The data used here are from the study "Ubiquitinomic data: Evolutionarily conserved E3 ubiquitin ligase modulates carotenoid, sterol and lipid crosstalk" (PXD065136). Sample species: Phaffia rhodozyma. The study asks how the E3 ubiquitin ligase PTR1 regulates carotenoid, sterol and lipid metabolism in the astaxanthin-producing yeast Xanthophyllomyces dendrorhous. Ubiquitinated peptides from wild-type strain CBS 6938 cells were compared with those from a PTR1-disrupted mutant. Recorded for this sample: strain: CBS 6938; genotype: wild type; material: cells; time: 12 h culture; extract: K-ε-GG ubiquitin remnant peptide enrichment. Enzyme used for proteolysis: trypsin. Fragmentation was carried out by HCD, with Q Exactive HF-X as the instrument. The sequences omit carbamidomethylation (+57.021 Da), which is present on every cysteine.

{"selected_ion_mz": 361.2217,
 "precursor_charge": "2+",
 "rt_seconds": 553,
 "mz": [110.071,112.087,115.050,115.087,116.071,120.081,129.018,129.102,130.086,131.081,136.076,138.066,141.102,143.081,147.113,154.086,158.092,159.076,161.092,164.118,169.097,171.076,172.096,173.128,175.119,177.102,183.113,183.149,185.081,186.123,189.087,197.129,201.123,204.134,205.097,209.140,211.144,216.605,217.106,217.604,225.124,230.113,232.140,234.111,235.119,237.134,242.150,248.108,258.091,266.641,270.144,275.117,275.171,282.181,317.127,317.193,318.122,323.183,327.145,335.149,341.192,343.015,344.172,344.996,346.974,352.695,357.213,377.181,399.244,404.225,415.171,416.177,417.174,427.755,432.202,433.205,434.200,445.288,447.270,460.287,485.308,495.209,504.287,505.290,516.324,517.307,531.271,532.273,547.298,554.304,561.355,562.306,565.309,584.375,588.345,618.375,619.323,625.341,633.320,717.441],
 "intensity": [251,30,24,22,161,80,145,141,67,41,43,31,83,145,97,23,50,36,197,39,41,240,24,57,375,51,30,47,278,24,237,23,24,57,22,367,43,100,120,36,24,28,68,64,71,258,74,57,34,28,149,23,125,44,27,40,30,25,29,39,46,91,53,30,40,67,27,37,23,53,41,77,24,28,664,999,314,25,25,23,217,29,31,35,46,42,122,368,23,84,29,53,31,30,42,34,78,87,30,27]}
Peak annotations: 110.071 = Imm-H, 129.102 = y1-H2O, 130.086 = y1-NH3, 147.113 = y1, 186.123 = y2-H2O, 204.134 = y2, 209.140 = a2, 237.134 = b2, 275.171 = y3, 447.270 = b4, 485.308 = y5, 584.375 = y6
Call: HVPIAGK, probability 98%
Molecular formula: C33H56N10O8; Calculated mass: 720.4283 Da; Explained intensity: 18%; Bonds covered: 5 of 6; Protein's organism: Phaffia rhodozyma; Observed mass: 720.429 Da; Residues whose order the peaks leave open: P3-I4